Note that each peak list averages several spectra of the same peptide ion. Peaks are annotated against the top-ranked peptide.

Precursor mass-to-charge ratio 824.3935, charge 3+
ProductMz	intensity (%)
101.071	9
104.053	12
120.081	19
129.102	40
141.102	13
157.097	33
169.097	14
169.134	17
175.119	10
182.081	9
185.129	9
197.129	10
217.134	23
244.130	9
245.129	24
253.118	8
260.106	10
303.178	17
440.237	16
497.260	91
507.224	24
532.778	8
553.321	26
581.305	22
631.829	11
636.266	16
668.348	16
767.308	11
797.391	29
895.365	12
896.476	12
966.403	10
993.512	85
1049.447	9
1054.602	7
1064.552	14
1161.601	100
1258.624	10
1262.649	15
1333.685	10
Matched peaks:
immonium Q: 101.071
immonium M: 104.053
immonium F: 120.081
a1: 129.102
internal PA-28: 141.102
b1: 157.097
internal PA: 169.097
internal PV-28: 169.134
y1: 175.119
internal PV: 197.129
internal PF-28: 217.134
b2: 244.130
internal PF: 245.129
internal MQ: 260.106
y3: 303.178
y4: 440.237
y9(2+): 497.260
internal PFFD: 507.224
y10(2+): 532.778
y5: 553.321
y11(2+): 581.305
y12(2+): 631.829
internal PFFDE: 636.266
y6: 668.348
internal PFFDEM: 767.308
y7: 797.391
y9: 993.512
y10: 1064.552
y11: 1161.601
y12: 1262.649
y13: 1333.685
Candidate sequences:
- [+43.0058]-LSPFFDEMQATPAPVEDIHGAR: 99%
PTMs: carbamylation on the N-terminus
Theoretical neutral mass: 2470.1587 Da
From protein: Aconitate hydratase A (acnA, P25516)
Protein positions: 642-663

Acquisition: The sample originates from Escherichia coli. Fragmentation mode: HCD.